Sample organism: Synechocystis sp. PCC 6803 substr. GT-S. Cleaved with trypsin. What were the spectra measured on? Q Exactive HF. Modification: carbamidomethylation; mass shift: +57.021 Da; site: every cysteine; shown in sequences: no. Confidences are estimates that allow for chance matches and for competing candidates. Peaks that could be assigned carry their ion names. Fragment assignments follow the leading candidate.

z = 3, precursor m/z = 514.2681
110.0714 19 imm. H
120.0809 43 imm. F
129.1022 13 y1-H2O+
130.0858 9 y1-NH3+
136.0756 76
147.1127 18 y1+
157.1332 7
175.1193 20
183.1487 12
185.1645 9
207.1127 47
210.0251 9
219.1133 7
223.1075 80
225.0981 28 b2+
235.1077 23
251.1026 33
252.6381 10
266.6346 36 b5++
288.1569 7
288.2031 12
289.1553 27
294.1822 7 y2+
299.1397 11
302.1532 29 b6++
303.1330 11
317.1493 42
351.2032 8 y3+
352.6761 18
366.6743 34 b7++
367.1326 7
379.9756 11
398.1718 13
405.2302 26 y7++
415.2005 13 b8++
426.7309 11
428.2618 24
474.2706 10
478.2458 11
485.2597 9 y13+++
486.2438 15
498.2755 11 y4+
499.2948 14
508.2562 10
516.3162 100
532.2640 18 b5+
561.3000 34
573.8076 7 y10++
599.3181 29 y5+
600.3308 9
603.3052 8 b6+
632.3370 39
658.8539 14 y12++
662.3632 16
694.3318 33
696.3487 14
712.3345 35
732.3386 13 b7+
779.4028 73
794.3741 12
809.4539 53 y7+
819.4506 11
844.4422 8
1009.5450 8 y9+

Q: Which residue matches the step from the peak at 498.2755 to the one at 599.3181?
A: Taking the difference yields 101.0426, in agreement with threonine (T), residue mass 101.0477.

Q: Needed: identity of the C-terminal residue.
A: It is lysine (K).

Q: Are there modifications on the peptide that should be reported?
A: None.

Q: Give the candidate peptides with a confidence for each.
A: SHGIHAEPITFGFK, 99%
Probably co-isolated: SYFASGELR, 2+, precursor 515.25. Ions: 175.12 y1+ | 251.10 b2+ | 288.20 y2+ | 398.17 b3+ | 474.27 y4+ | 561.30 y5+ | 632.34 y6+ | 779.40 y7+